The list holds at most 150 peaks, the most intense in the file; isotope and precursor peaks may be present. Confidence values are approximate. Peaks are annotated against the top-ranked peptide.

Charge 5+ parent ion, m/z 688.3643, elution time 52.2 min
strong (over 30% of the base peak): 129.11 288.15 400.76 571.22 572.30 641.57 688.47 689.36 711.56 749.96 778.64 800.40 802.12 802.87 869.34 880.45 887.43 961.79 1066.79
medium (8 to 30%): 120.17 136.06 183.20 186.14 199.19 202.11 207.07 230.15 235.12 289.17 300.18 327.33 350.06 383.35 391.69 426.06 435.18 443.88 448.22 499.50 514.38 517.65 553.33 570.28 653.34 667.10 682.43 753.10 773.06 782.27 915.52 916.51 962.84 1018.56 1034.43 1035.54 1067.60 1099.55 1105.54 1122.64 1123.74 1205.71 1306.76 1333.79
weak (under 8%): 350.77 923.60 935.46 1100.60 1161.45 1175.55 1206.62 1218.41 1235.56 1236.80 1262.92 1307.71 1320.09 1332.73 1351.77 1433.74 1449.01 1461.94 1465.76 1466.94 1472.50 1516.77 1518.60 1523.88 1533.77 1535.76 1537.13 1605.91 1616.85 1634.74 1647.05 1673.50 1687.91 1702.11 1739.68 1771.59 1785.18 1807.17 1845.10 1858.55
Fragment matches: 288.15 = y2; 514.38 = y4; 571.22 = y5; 915.52 = y8; 1099.55 = y10; 961.79 = y17^2+; 641.57 = y17^3+; 1018.56 = y18^2+; 1066.79 = y19^2+; 711.56 = y19^3+; 1123.74 = y20^2+; 778.64 = y21^3+; 802.12 = y22^3+; 570.28 = b5; 887.43 = b8; 1034.43 = b9; 517.65 = b9^2+; 1105.54 = b10; 1306.76 = b12; 1205.71 = b22^2+; 682.43 = y6-NH3; 1351.77 = y13-NH3; 653.34 = b6-H2O; 869.34 = b8-H2O; 1175.55 = b11-NH3; 400.76 = b7^2+ or y7^2+; 782.27 = b7-H2O or y7-H2O; 800.40 = y7 or b7; 880.45 = y24^3+ or b24^3+; 120.17 = imm(F); 136.06 = imm(Y); 572.30 = y5 isotope; 916.51 = y8 isotope; 1100.60 = y10 isotope; 1307.71 = b12 isotope
Sequence: NVREATESFASNPIHYRPVAVALDTKGPEIR - 99%
Modifications: none | Monoisotopic mass: 3436.7852 Da | Mass error: -0.0 ppm | Matched intensity: 62% | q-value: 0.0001 | Neutral mass: 3436.785 Da | Order not shown by the fragments: N1-A5, T6-S8, H15-V21, D24-K26, P28-E29, I30-R31

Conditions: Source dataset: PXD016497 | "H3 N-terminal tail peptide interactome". Species sampled: Xenopus laevis. Sample details: material: egg extract; extract: biotinylated H3.3 N-terminal tail peptide pull-down, streptavidin beads. The digestion used trypsin. Note that the data were acquired on Orbitrap Fusion with HCD fragmentation. Fragment masses are of low resolution, good to about 0.5 m/z.